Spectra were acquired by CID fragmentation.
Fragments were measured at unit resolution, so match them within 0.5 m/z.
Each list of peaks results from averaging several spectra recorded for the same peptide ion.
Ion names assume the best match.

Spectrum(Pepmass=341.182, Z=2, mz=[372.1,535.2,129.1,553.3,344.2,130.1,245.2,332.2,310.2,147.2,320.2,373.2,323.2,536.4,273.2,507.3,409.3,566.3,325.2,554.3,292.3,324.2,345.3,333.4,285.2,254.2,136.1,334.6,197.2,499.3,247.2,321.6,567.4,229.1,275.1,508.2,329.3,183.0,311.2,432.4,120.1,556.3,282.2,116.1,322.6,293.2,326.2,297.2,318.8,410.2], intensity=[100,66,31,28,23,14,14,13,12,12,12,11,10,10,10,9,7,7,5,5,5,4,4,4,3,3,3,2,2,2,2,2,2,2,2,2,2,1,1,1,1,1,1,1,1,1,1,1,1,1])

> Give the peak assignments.
147.2 [y1], 310.2 [y2], 409.3 [y3], 553.3 [y5], 129.1 [b2], 273.2 [b4], 372.1 [b5], 535.2 [b6], 245.2 [a4], 344.2 [a5], 507.3 [a6], 332.2 [precursor-H2O++], 136.1 [Y immonium], 373.2 [b5 isotope], 410.2 [y3 isotope], 554.3 [y5 isotope]

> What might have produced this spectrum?
AGSGVYK, 85%

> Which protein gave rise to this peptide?
Putative D-lactate dehydrogenase C713.03, mitochondrial (SPBC713.03, Q9C1X2), residues 394 to 400.

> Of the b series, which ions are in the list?
b2, b4, b5 and b6.